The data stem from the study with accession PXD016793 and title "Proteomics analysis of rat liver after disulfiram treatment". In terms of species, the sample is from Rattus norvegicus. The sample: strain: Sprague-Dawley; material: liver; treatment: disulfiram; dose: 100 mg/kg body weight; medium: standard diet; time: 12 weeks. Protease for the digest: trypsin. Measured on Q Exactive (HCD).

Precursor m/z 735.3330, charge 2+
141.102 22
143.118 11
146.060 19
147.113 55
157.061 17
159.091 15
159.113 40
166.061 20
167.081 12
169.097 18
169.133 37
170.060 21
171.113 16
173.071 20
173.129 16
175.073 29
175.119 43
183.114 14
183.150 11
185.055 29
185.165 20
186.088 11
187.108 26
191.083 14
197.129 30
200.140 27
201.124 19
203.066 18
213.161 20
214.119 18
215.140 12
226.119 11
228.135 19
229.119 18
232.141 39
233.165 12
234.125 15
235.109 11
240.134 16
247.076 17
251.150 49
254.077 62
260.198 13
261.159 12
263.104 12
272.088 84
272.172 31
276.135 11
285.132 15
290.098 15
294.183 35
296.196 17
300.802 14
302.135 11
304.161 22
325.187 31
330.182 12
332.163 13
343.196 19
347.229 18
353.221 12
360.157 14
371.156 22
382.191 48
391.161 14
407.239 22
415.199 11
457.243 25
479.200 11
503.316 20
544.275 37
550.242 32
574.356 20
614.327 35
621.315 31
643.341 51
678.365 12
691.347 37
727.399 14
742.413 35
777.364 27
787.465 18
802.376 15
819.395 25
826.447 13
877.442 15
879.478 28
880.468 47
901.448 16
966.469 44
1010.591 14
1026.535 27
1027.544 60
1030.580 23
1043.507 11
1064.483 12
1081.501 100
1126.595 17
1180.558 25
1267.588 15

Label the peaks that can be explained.
y1 +K 147.11
y2 +F 294.18
y3 +Y 457.24
y4 +S 544.28
y5 +F 691.35
y6 +Q 819.40
y7 +F 966.47
y8 +D 1081.50
y9 +V 1180.56
y10 +S 1267.59
b2 +DS 203.07
b3 +S 290.10
y6-NH3 802.38
y8-NH3 1064.48
b2-H2O 185.06
b3-H2O 272.09
b4-H2O 371.16
a2 175.07
int. SVD 302.14
int. DFQ 391.16

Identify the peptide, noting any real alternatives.
DSSVDFQFSYFK
Estimated confidence: confident, 99%

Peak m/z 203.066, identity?
You are looking at b2 at m/z 203.066, which corresponds to the first 2 residues (DS), charge 1+.

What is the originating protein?
Complement component C9 (C9, Q62930), residues 267 to 278.

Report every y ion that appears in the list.
y1, y2, y3, y4, y5, y6, y7, y8, y9 and y10.

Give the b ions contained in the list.
b2 and b3.